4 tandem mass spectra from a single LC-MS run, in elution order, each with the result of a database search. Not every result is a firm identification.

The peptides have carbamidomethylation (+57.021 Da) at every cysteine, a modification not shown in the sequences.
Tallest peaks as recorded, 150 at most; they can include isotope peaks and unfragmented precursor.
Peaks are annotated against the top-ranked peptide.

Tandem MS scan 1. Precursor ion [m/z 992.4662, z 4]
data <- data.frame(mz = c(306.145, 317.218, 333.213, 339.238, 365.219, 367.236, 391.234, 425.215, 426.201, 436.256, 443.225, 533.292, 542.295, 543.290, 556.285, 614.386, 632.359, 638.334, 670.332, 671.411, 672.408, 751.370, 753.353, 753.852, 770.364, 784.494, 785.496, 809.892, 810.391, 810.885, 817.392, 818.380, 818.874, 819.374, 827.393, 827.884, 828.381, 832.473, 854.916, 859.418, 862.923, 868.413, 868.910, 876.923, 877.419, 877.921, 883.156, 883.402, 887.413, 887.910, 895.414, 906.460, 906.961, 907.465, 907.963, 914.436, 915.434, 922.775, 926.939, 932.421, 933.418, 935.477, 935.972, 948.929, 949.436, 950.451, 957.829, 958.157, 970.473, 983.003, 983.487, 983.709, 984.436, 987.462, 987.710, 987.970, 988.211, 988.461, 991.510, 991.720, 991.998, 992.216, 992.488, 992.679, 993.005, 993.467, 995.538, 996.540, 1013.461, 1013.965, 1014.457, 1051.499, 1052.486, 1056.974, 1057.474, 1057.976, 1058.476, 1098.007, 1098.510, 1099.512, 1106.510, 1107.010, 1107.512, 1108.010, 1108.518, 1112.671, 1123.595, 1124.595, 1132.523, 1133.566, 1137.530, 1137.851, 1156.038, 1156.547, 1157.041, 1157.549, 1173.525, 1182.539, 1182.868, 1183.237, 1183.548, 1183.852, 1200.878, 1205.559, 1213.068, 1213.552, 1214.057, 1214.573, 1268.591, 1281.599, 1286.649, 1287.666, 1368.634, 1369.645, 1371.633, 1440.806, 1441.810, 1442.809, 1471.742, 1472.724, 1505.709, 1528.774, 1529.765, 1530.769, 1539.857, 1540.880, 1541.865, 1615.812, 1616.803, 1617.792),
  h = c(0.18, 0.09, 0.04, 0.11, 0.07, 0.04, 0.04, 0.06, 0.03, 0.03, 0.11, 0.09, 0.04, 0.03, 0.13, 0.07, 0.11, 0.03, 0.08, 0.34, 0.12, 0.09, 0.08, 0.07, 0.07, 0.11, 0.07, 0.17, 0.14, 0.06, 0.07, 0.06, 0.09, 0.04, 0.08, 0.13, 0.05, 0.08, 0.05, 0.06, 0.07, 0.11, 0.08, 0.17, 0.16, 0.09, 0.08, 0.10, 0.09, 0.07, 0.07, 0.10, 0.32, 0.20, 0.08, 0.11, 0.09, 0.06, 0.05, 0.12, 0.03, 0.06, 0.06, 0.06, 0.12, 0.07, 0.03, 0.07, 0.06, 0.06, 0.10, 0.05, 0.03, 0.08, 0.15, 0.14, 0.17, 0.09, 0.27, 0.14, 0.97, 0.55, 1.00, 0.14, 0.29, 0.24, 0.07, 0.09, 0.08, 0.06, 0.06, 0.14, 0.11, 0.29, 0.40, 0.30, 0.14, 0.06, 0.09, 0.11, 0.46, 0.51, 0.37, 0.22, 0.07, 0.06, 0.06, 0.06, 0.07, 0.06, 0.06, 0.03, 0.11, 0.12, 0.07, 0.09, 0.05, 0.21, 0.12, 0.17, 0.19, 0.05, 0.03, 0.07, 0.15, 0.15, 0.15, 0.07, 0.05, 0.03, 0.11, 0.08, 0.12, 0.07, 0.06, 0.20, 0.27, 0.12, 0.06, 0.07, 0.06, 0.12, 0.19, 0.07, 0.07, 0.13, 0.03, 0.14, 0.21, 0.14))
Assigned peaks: 306.145 (b3); 365.219 (y3); 436.256 (y4); 443.225 (int. TQNV); 556.285 (b5); 670.332 (b6); 751.370 (y7); 753.353 (y13 2+); 753.852 (y13 2+ M+1); 770.364 (b13 2+); 809.892 (y14 2+); 810.391 (y14 2+ M+1); 810.885 (y14 2+ M+2); 817.392 (b7); 818.380 (b14-H2O 2+); 818.874 (b14-NH3 2+); 819.374 (b14-NH3 2+ M+1); 827.393 (b14 2+); 868.413 (b15-NH3 2+); 868.910 (b15-NH3 2+ M+1); 876.923 (b15 2+); 877.419 (b15 2+ M+1); 877.921 (b15 2+ M+2); 914.436 (y8); 915.434 (y31 4+); 932.421 (b8); 933.418 (b8 M+1); 948.929 (y16 2+); 949.436 (y16 2+ M+1); 987.462 (precursor-NH3 4+); 987.710 (precursor-NH3 4+ M+1); 991.720 (precursor 4+); 1013.461 (y17 2+); 1013.965 (y17 2+ M+1); 1051.499 (y9); 1056.974 (y18 2+); 1057.474 (y18 2+ M+1); 1057.976 (y18 2+ M+2); 1058.476 (y18 2+ M+3); 1098.007 (y19-NH3 2+); 1098.510 (y19-NH3 2+ M+1); 1106.510 (y19 2+); 1107.010 (y19 2+ M+1); 1107.512 (y19 2+ M+2); 1108.010 (y19 2+ M+3); 1156.038 (y20 2+); 1156.547 (y20 2+ M+1); 1157.041 (y20 2+ M+2); 1157.549 (y20 2+ M+3); 1173.525 (b20 2+); 1182.539 (y10); 1183.548 (y10 M+1); 1205.559 (b10-H2O); 1213.068 (y21 2+); 1268.591 (y22-NH3 2+); 1281.599 (y11); 1368.634 (y12); 1369.645 (y12 M+1); 1505.709 (y13)
Rank 1: TGFIHNFDKYSTQNVVSEYDLHSVMHYSNNAFAK isolated at M+3 (95%)
Monoisotopic mass: 3962.8322 Da
From protein: Metalloendopeptidase (NEMVEDRAFT_v1g81511, A7RH19)
Stretches of unproven order: T1-F3, I4-H5, K9-Q13, Y19-D20, S28-N30, F32-K34

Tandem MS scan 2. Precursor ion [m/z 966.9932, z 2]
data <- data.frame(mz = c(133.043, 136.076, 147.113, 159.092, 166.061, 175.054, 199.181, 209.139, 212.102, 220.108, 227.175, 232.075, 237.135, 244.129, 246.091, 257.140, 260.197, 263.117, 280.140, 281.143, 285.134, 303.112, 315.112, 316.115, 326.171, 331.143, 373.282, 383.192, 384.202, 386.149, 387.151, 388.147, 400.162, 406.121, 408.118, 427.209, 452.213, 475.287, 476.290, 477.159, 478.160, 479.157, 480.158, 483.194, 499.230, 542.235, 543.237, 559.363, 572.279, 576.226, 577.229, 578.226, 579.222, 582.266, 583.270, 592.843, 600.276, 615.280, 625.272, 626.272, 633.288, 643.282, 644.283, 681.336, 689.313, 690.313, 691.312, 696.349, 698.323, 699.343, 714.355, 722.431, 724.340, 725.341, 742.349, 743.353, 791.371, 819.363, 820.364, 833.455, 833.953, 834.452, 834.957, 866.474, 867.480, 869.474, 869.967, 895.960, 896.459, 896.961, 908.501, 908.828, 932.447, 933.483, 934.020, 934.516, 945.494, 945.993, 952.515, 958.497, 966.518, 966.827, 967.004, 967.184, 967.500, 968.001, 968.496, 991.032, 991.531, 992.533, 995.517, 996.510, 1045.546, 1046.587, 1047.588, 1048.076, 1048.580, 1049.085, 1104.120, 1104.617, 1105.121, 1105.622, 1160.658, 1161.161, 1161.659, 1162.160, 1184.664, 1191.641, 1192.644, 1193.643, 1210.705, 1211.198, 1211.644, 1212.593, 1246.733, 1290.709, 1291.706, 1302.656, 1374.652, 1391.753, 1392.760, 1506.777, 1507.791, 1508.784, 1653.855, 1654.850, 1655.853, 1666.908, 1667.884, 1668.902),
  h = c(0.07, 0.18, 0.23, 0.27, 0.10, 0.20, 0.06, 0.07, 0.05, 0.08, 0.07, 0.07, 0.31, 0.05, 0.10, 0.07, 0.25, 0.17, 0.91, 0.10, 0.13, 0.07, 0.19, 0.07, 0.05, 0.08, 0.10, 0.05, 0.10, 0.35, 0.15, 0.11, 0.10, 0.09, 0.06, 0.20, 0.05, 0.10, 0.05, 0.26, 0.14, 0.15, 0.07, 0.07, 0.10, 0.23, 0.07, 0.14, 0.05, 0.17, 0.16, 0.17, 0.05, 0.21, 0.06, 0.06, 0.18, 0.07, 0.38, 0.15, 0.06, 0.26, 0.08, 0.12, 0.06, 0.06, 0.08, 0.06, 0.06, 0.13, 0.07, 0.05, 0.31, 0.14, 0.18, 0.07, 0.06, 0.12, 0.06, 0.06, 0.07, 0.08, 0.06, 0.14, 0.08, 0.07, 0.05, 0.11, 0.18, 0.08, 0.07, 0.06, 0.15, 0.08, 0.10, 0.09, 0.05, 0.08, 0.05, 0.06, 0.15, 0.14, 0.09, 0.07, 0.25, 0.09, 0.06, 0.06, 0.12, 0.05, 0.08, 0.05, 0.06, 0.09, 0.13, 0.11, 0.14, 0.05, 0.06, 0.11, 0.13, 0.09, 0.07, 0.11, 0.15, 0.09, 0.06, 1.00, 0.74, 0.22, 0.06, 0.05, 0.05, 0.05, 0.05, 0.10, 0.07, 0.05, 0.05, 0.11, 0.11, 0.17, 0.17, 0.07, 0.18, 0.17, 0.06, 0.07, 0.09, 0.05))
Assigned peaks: 136.076 (imm(Y)); 147.113 (y1); 159.092 (imm(W)); 199.181 (int. IL-CO); 227.175 (int. IL); 257.140 (int. HF-CO); 260.197 (y2); 280.140 (b2); 281.143 (b2 M+1); 285.134 (int. HF); 326.171 (int. PVE); 373.282 (y3); 383.192 (int. PVEG); 400.162 (int. HFD); 427.209 (b3); 542.235 (b4); 543.237 (b4 M+1); 559.363 (y4); 625.272 (b5-H2O); 626.272 (b5-H2O M+1); 633.288 (int. PVEGSY); 643.282 (b5); 644.283 (b5 M+1); 714.355 (a6); 722.431 (y5); 724.340 (b6-H2O); 725.341 (b6-H2O M+1); 742.349 (b6); 743.353 (b6 M+1); 866.474 (y7); 867.480 (y7 M+1); 895.960 (y15 2+); 896.459 (y15 2+ M+1); 896.961 (y15 2+ M+2); 995.517 (y8); 1191.641 (y10); 1192.644 (y10 M+1); 1193.643 (y10 M+2); 1290.709 (y11); 1291.706 (y11 M+1); 1391.753 (y12); 1392.760 (y12 M+1); 1506.777 (y13); 1507.791 (y13 M+1); 1508.784 (y13 M+2); 1653.855 (y14); 1654.850 (y14 M+1); 1655.853 (y14 M+2)
Rank 1: [+43.0058]-VHFDTVPVEGSYWILK (90%)
Monoisotopic mass: 1931.9781 Da
From protein: Lipocalin/cytosolic fatty-acid binding domain-containing protein (NEMVEDRAFT_v1g170611, A7SH61)
Stretches of unproven order: P7-V8, G10-S11

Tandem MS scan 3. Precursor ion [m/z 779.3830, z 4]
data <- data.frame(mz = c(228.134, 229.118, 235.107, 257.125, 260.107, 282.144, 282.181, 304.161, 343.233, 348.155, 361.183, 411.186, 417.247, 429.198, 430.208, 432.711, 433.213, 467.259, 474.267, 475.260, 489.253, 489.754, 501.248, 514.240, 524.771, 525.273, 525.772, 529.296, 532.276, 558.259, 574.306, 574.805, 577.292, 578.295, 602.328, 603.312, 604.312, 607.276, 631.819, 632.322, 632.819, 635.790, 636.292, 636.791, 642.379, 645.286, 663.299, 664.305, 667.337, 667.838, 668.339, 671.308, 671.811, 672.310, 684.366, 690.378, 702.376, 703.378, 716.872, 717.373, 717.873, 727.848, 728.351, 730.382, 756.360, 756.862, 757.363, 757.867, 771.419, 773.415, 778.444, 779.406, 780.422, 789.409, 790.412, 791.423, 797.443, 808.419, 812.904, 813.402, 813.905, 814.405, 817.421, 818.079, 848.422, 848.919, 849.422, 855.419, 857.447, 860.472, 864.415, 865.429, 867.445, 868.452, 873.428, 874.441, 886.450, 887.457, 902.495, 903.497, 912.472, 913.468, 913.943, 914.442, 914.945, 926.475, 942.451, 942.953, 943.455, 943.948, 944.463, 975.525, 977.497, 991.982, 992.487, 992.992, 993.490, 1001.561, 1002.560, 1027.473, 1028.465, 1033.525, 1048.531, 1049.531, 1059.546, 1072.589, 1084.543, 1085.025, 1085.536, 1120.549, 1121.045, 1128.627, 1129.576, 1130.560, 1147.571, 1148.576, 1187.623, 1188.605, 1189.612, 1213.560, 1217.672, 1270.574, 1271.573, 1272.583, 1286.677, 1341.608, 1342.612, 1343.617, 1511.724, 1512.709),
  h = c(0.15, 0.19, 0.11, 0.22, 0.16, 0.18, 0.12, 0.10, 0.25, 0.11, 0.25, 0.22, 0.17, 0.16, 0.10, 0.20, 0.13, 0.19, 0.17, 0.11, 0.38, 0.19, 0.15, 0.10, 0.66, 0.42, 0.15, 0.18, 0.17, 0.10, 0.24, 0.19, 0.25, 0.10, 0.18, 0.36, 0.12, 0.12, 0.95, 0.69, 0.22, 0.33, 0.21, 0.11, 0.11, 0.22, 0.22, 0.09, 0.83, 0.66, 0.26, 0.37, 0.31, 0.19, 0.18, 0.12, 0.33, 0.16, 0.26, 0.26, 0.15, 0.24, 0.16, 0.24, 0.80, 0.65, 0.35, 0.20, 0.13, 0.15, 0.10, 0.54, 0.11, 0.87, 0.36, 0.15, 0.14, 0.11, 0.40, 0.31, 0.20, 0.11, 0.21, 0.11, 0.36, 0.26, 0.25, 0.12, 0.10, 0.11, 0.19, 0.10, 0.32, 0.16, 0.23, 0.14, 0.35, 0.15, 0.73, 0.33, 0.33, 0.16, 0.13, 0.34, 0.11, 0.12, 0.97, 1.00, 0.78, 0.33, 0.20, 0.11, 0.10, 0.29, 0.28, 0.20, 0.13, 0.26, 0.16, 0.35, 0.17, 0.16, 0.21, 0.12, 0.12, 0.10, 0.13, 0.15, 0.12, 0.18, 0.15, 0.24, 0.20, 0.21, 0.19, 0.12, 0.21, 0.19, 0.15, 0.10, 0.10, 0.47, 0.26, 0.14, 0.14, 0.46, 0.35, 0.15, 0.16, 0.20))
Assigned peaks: 229.118 (b2); 260.107 (int. GMA); 282.144 (b3-H2O); 282.181 (int. PIA); 304.161 (y2); 348.155 (int. AEF); 361.183 (y3); 411.186 (b4-H2O); 429.198 (b4); 474.267 (y4); 514.240 (y8 2+); 558.259 (b5-H2O); 602.328 (y5); 607.276 (y9 2+); 635.790 (y10 2+); 636.292 (y10 2+ M+1); 636.791 (y10 2+ M+2); 645.286 (b6-H2O); 663.299 (b6); 664.305 (b6 M+1); 671.308 (y11 2+); 671.811 (y11 2+ M+1); 672.310 (y11 2+ M+2); 727.848 (y12 2+); 728.351 (y12 2+ M+1); 730.382 (y6); 756.360 (y13 2+); 756.862 (y13 2+ M+1); 757.363 (y13 2+ M+2); 757.867 (y13 2+ M+3); 812.904 (y14 2+); 813.402 (y14 2+ M+1); 813.905 (y14 2+ M+2); 814.405 (y14 2+ M+3); 848.422 (y15 2+); 848.919 (y15 2+ M+1); 849.422 (y15 2+ M+2); 855.419 (b8-H2O); 867.445 (y7); 868.452 (y7 M+1); 873.428 (b8); 913.943 (y16 2+); 914.442 (y16 2+ M+1); 914.945 (y16 2+ M+2); 942.451 (y17 2+); 942.953 (y17 2+ M+1); 943.455 (y17 2+ M+2); 943.948 (y17 2+ M+3); 991.982 (y18 2+); 992.487 (y18 2+ M+1); 992.992 (y18 2+ M+2); 993.490 (y18 2+ M+3); 1027.473 (y8); 1085.025 (y20 2+); 1085.536 (y20 2+ M+1); 1120.549 (y21 2+); 1121.045 (y21 2+ M+1); 1213.560 (y9); 1270.574 (y10); 1271.573 (y10 M+1); 1272.583 (y10 M+2); 1341.608 (y11); 1342.612 (y11 M+1); 1343.617 (y11 M+2); 1511.724 (y13)
Rank 1: EVAEFSPIAGQ[+0.9840]VGMALGIAGWCHQQLGER isolated at M+2 (60%); else EVAEFSPIAGQVGMALGIAGWCHQQLGER isolated at M+3 (30%)
From protein: Saccharopine dehydrogenase [NAD(+), L-lysine-forming] (NEMVEDRAFT_v1g165768, A7S2W5)

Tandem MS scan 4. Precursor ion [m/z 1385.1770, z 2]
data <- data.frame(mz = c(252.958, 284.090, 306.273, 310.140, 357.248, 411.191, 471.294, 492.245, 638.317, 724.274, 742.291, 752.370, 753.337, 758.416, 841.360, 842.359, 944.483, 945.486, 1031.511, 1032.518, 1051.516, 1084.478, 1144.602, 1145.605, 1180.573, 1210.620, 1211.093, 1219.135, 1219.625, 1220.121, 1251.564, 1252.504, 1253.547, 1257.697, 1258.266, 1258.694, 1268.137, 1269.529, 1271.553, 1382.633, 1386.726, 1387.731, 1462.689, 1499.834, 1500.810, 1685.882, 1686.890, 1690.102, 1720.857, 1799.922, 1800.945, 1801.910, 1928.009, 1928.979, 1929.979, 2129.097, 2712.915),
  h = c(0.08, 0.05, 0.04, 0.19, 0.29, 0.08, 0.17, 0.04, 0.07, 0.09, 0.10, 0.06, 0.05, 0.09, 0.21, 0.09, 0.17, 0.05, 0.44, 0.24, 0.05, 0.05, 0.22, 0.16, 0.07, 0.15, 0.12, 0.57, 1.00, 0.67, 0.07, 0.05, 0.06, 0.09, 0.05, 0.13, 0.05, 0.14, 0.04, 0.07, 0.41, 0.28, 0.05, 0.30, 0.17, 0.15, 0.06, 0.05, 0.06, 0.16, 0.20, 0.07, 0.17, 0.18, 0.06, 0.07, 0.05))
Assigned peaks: 310.140 (int. DPP); 357.248 (y3); 411.191 (int. PPDT); 471.294 (y4); 638.317 (int. PPDTVQ); 724.274 (b7-H2O); 742.291 (b7); 758.416 (y6); 841.360 (b8); 842.359 (b8 M+1); 944.483 (y8); 945.486 (y8 M+1); 1031.511 (y9); 1032.518 (y9 M+1); 1144.602 (y10); 1145.605 (y10 M+1); 1210.620 (y21-NH3 2+); 1219.135 (y21 2+); 1252.504 (b11-NH3); 1257.697 (y11); 1258.694 (y11 M+1); 1268.137 (y22-NH3 2+); 1269.529 (b11); 1382.633 (b12); 1499.834 (y13); 1685.882 (y14); 1686.890 (y14 M+1); 1799.922 (y15); 1928.009 (y16)
Rank 1: ESDPPDTVQNWIELLSGETWNPLK isolated at M+1 (95%)
Monoisotopic mass: 2767.3341 Da
From protein: Golgi phosphoprotein 3 (NEMVEDRAFT_v1g181456, A7RSE7)
Stretches of unproven order: E1-D3, P4-T7, G17-E18, T19-W20, P22-K24

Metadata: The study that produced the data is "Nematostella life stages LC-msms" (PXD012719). The sample is from Nematostella vectensis. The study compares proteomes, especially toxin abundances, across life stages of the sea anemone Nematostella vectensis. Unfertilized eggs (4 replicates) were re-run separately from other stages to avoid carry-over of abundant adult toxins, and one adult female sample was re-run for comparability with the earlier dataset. Protein digestion was performed with trypsin. These are HCD spectra acquired on Q Exactive.